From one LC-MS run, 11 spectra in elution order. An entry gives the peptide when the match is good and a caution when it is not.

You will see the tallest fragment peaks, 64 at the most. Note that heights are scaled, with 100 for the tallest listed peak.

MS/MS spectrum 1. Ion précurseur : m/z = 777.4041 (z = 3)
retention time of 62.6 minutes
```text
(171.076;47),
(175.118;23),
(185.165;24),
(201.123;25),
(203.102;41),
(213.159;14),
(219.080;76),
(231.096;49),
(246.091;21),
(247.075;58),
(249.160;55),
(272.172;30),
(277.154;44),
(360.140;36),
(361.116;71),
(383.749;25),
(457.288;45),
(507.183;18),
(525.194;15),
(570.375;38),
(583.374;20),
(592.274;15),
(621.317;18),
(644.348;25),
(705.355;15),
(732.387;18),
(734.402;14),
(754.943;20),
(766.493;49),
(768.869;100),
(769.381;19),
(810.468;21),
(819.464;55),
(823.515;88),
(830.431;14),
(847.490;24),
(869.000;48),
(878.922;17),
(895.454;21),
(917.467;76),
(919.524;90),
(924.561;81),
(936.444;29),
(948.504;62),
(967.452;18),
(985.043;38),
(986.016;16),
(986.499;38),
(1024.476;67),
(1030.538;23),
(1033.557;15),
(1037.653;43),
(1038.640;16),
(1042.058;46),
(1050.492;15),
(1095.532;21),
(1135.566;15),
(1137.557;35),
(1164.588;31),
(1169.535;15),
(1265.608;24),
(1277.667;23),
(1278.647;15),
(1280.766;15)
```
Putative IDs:
- DMNMTVEEVDKLTGPVIGRPK as its M+1 isotope (0.99)
Chemical formula: C99H169N27O33S2
Calculated monoisotopic mass: 2328.1818 Da
Share of listed intensity explained: 45%
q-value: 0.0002
Labelled peaks: 185.17 VI-CO internal, 201.12 TV internal, 213.16 VI internal, 219.08 a2, 246.09 MN internal, 247.08 b2, 361.12 b3, 383.75 y7^2+, 457.29 y4, 570.38 y5, 583.37 y11^2+, 754.94 y14^2+, 766.49 y7, 819.46 y15^2+, 823.52 y8, 869.00 y16^2+, 919.52 y17^2+, 924.56 y9, 985.04 y18^2+, 1033.56 y19-NH3^2+, 1037.65 y10, 1042.06 y19^2+, 1280.77 y12

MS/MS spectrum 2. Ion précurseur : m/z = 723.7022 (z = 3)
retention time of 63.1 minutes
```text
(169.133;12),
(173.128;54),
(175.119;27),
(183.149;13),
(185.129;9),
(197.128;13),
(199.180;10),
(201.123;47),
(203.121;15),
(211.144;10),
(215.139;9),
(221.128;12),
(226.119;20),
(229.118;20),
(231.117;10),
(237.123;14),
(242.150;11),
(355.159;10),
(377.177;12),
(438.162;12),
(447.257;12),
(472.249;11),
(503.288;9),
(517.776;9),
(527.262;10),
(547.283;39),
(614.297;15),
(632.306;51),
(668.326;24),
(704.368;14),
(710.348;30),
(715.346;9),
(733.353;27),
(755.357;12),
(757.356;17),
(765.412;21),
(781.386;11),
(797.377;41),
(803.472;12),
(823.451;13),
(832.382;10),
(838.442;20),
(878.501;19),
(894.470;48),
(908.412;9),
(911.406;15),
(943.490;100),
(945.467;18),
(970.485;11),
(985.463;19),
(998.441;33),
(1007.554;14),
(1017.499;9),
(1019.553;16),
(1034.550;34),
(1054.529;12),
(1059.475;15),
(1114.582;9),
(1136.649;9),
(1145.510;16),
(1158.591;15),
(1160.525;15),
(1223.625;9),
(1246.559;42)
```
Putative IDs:
- MVSPQAE(+14.02)IDIQPLTPQEMK (0.40)
Labelled peaks: 203.12 a2, 231.12 b2, 355.16 PQE internal, 472.25 y8^2+, 614.30 b6, 632.31 y5, 668.33 PQAE(+14.02)ID internal, 715.35 y6-H2O, 733.35 y6, 757.36 b7, 943.49 y8, 985.46 b9, 1054.53 y9-NH3

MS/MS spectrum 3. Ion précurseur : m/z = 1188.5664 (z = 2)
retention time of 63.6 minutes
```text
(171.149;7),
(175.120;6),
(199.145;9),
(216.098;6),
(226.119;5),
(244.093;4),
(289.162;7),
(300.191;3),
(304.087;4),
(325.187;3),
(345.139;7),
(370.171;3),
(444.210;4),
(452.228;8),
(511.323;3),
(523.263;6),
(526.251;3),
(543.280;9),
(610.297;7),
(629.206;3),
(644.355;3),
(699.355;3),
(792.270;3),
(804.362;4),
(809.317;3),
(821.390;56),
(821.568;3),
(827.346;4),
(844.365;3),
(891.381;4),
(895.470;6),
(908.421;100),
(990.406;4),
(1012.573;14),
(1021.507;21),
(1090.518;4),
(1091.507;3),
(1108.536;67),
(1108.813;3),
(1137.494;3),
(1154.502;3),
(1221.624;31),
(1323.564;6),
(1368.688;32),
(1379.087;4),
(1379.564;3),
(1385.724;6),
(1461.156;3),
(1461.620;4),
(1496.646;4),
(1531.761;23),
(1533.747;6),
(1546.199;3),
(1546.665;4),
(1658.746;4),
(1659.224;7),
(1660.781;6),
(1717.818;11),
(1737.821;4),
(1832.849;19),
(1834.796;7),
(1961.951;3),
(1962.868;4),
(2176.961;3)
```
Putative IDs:
- VVTNEN(+0.98)GEYFLSISPNSAYNR as its M+1 isotope (0.90)
Chemical formula: C104H155N27O37
Calculated monoisotopic mass: 2374.1077 Da
Share of listed intensity explained: 78%
Labelled peaks: 171.15 a2, 175.12 y1, 199.15 b2, 216.10 TN internal, 244.09 NE internal, 289.16 y2, 300.19 b3, 345.14 TNE internal, 370.17 PNSA internal, 444.21 VTNE internal, 452.23 y3, 523.26 y4, 526.25 b5-NH3, 543.28 b5, 610.30 y5, 804.36 y7-NH3, 821.39 y7, 827.35 b8-NH3, 844.37 b8, 908.42 y8, 990.41 b9-NH3, 1021.51 y9, 1090.52 y10-H2O, 1091.51 y10-NH3, 1108.54 y10, 1154.50 b10, 1221.62 y11, 1368.69 y12, 1531.76 y13, 1660.78 y14, 1717.82 y15, 1832.85 y16, 2176.96 y19

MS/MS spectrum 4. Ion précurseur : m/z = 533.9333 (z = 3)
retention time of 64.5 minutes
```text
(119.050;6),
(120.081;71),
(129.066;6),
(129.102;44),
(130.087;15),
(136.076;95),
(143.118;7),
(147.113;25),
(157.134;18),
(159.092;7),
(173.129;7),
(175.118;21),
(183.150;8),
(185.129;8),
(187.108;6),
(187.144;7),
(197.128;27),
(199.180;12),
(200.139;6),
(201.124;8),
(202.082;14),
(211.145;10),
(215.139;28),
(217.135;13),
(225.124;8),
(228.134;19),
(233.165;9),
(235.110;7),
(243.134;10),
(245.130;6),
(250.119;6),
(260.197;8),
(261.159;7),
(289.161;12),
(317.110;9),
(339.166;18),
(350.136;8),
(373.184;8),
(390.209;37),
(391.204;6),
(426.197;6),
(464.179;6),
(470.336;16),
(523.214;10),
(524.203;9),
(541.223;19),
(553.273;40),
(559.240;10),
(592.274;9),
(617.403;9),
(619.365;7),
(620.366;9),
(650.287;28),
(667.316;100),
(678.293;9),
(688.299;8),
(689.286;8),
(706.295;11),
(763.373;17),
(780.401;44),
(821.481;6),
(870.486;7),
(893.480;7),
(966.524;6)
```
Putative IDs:
- EINSDFLLNYTNR as its M+1 isotope (0.99)
Chemical formula: C70H107N19O24
Calculated monoisotopic mass: 1597.7736 Da
Share of listed intensity explained: 65%
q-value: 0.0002
Labelled peaks: 120.08 Imm-F, 136.08 Imm-Y, 175.12 y1, 200.14 IN-CO internal, 202.08 NS internal, 215.14 a2, 225.12 b2-H2O, 228.13 IN internal, 233.17 FL-CO internal, 243.13 b2, 261.16 FL internal, 289.16 y2, 317.11 NSD internal, 339.17 b3-H2O, 350.14 SDF internal, 373.18 y3-NH3, 390.21 y3, 426.20 b4-H2O, 464.18 NSDF internal, 541.22 b5-H2O, 553.27 y4, 559.24 b5, 650.29 y5-NH3, 667.32 y5, 688.30 b6-H2O, 706.30 b6, 763.37 y6-NH3, 780.40 y6, 893.48 y7

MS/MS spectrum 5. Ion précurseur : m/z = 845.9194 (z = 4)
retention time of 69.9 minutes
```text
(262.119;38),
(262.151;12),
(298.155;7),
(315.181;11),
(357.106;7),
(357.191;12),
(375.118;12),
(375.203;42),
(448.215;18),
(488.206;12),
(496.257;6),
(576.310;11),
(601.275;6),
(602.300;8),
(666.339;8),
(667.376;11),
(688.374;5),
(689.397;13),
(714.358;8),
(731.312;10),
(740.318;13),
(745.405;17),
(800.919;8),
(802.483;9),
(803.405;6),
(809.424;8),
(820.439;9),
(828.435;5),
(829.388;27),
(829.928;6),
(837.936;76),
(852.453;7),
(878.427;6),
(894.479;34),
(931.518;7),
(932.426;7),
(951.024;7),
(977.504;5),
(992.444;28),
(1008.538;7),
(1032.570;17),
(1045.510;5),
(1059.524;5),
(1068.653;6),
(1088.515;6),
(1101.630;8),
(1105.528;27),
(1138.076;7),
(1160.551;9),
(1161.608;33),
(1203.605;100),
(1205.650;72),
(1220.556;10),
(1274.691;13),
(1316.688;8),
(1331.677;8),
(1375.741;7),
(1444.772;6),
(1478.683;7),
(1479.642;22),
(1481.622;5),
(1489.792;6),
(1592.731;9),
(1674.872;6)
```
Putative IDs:
- NTDNRIDYIDGSDLIGQNTIETEILKGESR as its M+1 isotope (0.99)
Chemical formula: C141H231N41O55
Calculated monoisotopic mass: 3378.6539 Da
Share of listed intensity explained: 54%
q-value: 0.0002
Labelled peaks: 262.15 y2, 375.12 DGSD internal, 448.22 y4, 488.21 b8-NH3^2+, 576.31 y5, 601.28 b5, 688.37 y12^2+, 689.40 y6, 714.36 b6, 731.31 b13-H2O^2+, 740.32 b13^2+, 745.41 y13^2+, 800.92 y14-NH3^2+, 802.48 y7, 809.42 y14^2+, 829.39 b7, 837.94 y15^2+, 894.48 y16^2+, 931.52 y8, 951.02 y17^2+, 992.44 b8, 1008.54 y18^2+, 1032.57 y9, 1088.52 b9-NH3, 1105.53 b9, 1138.08 y21^2+, 1161.61 y10, 1220.56 b10, 1274.69 y11, 1375.74 y12, 1479.64 b13, 1489.79 y13, 1592.73 b14, 1674.87 y15

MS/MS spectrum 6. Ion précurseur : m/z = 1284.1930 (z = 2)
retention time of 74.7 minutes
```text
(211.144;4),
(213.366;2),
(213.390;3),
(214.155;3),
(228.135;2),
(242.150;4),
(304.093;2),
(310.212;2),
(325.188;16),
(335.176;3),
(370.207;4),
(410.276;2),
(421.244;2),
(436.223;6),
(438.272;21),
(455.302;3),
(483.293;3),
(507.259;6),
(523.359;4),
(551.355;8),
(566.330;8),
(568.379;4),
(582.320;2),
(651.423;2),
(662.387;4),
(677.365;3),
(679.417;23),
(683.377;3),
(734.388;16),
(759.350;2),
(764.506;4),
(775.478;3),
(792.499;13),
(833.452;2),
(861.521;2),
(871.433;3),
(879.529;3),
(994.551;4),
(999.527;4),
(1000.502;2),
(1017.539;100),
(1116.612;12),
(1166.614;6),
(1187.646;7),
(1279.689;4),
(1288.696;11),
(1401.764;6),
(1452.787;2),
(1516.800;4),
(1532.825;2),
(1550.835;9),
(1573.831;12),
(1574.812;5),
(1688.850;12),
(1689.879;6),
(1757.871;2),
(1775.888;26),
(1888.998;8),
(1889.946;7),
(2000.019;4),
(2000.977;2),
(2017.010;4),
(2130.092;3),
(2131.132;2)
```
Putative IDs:
- LPVQLQISN(+0.98)GDITAVPSVGGLATGMK (0.98)
Chemical formula: C112H191N29O37S
Calculated monoisotopic mass: 2566.3676 Da
Precursor error: +1.5 ppm
Share of listed intensity explained: 90%
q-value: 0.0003
Labelled peaks: 211.14 b2, 214.16 QL-CO internal, 228.14 VQ internal, 242.15 QL internal, 310.21 b3, 325.19 PVQ internal, 335.18 y3, 370.21 QLQ internal, 410.28 a4, 421.24 b4-NH3, 436.22 y4, 438.27 b4, 483.29 QLQI internal, 507.26 y5, 523.36 a5, 551.36 b5, 566.33 PVQLQ internal, 651.42 a6, 662.39 b6-NH3, 677.37 y7, 679.42 b6, 734.39 y8, 764.51 a7, 775.48 b7-NH3, 792.50 b7, 833.45 y9, 861.52 b8-H2O, 879.53 b8, 994.55 b9, 999.53 y11-H2O, 1000.50 y11-NH3, 1017.54 y11, 1116.61 y12, 1166.61 b11, 1187.65 y13, 1279.69 b12, 1288.70 y14, 1401.76 y15, 1516.80 y16, 1532.83 b15-H2O, 1550.84 b15, 1573.83 y17, 1688.85 y18, 1757.87 y19-H2O, 1775.89 y19, 1889.00 y20, 2000.02 y21-NH3, 2017.01 y21, 2130.09 y22

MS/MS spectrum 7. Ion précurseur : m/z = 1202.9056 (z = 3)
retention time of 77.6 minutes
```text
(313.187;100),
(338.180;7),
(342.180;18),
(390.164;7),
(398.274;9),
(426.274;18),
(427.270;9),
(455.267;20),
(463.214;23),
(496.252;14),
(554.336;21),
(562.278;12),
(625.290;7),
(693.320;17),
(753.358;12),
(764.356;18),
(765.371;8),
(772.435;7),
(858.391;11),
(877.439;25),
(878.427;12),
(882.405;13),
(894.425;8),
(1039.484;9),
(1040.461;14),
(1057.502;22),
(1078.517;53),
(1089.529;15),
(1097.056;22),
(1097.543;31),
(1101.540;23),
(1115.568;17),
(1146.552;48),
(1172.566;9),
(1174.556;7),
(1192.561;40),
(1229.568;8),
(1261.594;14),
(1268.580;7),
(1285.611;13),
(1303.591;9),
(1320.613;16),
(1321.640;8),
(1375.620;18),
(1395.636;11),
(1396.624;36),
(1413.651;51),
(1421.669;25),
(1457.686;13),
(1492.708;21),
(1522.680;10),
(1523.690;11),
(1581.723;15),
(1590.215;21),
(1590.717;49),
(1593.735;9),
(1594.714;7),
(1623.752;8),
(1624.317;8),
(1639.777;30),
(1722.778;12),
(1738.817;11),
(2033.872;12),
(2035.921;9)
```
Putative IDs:
- IAQLPSEESSQIQKDLDEAFNDGPDLAMVNSDK as its M+2 isotope (0.80)
Labelled peaks: 313.19 b3, 398.27 a4, 426.27 b4, 463.21 y4, 562.28 y5, 693.32 y6, 764.36 y7, 877.44 y8, 1089.53 y10, 1115.57 b20^2+, 1146.55 y11, 1172.57 b21^2+, 1261.59 y12, 1375.62 y13, 1522.68 y14, 1523.69 y14 isotope, 1581.72 y29-NH3^2+, 1590.22 y29^2+, 1590.72 y29^2+ isotope, 1593.74 y15, 1722.78 y16

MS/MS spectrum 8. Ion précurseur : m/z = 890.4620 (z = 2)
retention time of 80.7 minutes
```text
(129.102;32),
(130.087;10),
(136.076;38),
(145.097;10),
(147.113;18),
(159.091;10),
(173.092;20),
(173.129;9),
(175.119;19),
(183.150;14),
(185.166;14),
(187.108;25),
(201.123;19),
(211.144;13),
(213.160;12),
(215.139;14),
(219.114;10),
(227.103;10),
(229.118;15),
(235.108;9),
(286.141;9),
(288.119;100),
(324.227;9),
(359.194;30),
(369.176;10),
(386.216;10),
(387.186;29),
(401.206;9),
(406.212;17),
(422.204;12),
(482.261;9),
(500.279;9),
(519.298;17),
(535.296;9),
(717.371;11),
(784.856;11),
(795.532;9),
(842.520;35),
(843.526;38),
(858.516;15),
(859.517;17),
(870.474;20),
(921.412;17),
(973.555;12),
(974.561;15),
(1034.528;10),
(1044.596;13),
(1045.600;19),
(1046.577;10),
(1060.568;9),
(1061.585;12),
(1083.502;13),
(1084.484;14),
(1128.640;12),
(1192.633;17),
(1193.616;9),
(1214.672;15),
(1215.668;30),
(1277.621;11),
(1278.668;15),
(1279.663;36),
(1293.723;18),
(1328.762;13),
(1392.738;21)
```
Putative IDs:
- TADVLSM(+15.99)AMPLILGAMK as its M+2 isotope (0.75)
- TADVLSM(+15.99)AMPLLLGAMK as its M+2 isotope (0.15)
Labelled peaks under the best match: 129.10 y1-H2O, 130.09 y1-NH3, 145.10 a2, 147.11 y1, 173.09 b2, 286.14 ADV internal, 288.12 b3, 324.23 PLI internal, 359.19 a4, 369.18 b4-H2O, 387.19 b4, 406.21 y4, 482.26 b5-H2O, 500.28 b5, 519.30 y5, 842.52 y8, 843.53 y8 isotope, 973.56 y9, 974.56 y9 isotope, 1044.60 y10, 1045.60 y10 isotope, 1214.67 y12-CH4SO, 1215.67 y12-CH4SO isotope, 1278.67 y12, 1279.66 y12 isotope

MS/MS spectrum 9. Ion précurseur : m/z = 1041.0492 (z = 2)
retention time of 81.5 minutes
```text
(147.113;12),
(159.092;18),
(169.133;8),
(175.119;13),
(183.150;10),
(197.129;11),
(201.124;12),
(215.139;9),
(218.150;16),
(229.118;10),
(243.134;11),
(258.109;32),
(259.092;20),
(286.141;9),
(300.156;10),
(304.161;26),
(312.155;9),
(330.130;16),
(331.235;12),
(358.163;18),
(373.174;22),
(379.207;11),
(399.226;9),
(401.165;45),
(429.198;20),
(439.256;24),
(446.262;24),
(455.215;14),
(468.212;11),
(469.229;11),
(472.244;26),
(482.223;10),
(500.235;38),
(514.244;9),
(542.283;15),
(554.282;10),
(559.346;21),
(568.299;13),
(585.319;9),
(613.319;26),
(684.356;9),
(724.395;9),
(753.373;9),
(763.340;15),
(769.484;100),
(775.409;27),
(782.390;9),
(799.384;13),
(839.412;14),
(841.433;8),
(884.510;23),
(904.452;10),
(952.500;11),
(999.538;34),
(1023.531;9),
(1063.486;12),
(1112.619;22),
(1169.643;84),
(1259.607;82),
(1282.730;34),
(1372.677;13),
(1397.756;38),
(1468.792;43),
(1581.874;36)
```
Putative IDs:
- AADE(+14.02)VLADLGIDDPILDIAK (0.90)
Chemical formula: C92H153N21O33
Calculated monoisotopic mass: 2080.0940 Da
Precursor error: -4.9 ppm
Share of listed intensity explained: 68%
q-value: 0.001
Labelled peaks: 147.11 y1, 201.12 y2-NH3, 215.14 E(+14.02)V-CO internal, 218.15 y2, 229.12 DL internal, 243.13 E(+14.02)V internal, 258.11 b3, 259.09 DE(+14.02) internal, 286.14 DLG internal, 300.16 LAD internal, 330.13 ADE(+14.02) internal, 331.24 y3, 358.16 DE(+14.02)V internal, 373.17 a4, 399.23 VLAD internal, 401.17 b4, 429.20 ADE(+14.02)V internal, 439.26 DPIL internal, 446.26 y4, 472.24 a5, 482.22 b5-H2O, 500.24 b5, 559.35 y5, 585.32 y11^2+, 613.32 b6, 684.36 b7, 769.48 y7, 799.38 b8, 884.51 y8, 999.54 y9, 1112.62 y10, 1169.64 y11, 1282.73 y12, 1397.76 y13, 1468.79 y14, 1581.87 y15

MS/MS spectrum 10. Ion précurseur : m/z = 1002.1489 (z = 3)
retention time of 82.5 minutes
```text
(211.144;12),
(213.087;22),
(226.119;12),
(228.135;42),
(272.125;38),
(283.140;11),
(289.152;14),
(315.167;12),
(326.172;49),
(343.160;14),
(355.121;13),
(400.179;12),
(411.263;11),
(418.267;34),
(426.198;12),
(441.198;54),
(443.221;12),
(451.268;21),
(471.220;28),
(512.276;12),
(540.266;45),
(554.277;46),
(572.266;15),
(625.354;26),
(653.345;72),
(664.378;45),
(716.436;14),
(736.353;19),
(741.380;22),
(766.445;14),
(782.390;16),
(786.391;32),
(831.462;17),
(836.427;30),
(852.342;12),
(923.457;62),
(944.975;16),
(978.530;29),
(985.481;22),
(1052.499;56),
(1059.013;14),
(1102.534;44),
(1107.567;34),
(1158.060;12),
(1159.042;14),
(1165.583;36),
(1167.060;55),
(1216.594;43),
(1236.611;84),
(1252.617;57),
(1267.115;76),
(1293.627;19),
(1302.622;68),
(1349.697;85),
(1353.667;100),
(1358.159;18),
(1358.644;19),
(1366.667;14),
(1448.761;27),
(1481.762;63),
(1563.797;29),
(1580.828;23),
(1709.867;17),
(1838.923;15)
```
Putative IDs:
- GDVQATVESFMEEVKTSLESGDNVYLR as its M+1 isotope (0.99)
Chemical formula: C128H203N33O48S
Calculated monoisotopic mass: 3002.4179 Da
Share of listed intensity explained: 55%
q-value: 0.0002
Labelled peaks: 228.14 VQ internal, 272.13 b3, 343.16 DVQ internal, 400.18 b4, 451.27 y3, 471.22 b5, 572.27 b6, 664.38 y5, 741.38 y13^2+, 836.43 y7, 923.46 y8, 985.48 y17^2+, 1052.50 y9, 1059.01 y18^2+, 1102.53 y19^2+, 1158.06 y20-H2O^2+, 1165.58 y10, 1167.06 y20^2+, 1216.59 y21^2+, 1252.62 y11, 1267.12 y22^2+, 1293.63 y23-H2O^2+, 1302.62 y23^2+, 1353.67 y12, 1358.16 y24-NH3^2+, 1366.67 y24^2+, 1481.76 y13, 1563.80 y14-NH3, 1580.83 y14, 1709.87 y15, 1838.92 y16

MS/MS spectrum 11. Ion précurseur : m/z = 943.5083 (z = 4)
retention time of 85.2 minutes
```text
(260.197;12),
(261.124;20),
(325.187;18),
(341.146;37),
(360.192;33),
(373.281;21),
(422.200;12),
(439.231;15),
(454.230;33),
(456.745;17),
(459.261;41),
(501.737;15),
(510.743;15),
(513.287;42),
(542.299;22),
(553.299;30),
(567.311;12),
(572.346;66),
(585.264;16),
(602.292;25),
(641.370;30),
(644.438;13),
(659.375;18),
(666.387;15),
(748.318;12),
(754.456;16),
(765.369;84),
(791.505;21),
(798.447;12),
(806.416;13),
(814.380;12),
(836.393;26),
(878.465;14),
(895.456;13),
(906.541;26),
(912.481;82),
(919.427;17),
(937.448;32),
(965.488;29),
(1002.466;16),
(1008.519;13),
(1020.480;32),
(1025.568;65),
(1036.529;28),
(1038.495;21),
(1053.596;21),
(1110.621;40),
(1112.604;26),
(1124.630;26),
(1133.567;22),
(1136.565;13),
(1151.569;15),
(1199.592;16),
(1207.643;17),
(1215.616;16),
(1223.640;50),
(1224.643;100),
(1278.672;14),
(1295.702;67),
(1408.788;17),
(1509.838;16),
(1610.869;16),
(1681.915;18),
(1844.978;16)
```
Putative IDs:
- SIPYVVLPENIVPGVANYYATTIANGFDFASILIK as its M+1 isotope (0.98)
Chemical formula: C179H273N39O50
Calculated monoisotopic mass: 3769.0019 Da
Share of listed intensity explained: 47%
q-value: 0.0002
Labelled peaks: 260.20 y2, 325.19 PGVA internal, 341.15 PEN internal, 360.19 PYV internal, 373.28 y3, 439.23 PGVAN internal, 454.23 LPEN internal, 459.26 PYVV internal, 542.30 b5-H2O, 553.30 PENIV internal, 572.35 PYVVL internal, 602.29 PGVANY internal, 641.37 b6-H2O, 644.44 y6, 659.38 b6, 754.46 b7-H2O, 791.51 y7, 906.54 y8, 1053.60 y9, 1110.62 y10, 1112.60 b10, 1207.64 y11-NH3, 1223.64 y23^2+, 1278.67 y12-NH3, 1295.70 y12, 1408.79 y13, 1509.84 y14, 1610.87 y15, 1681.92 y16, 1844.98 y17

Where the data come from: The biological material was derived from Maribacter sp. MAR_2009_72. For digestion, trypsin was used. Fragment spectra were generated by HCD and measured on Q Exactive HF.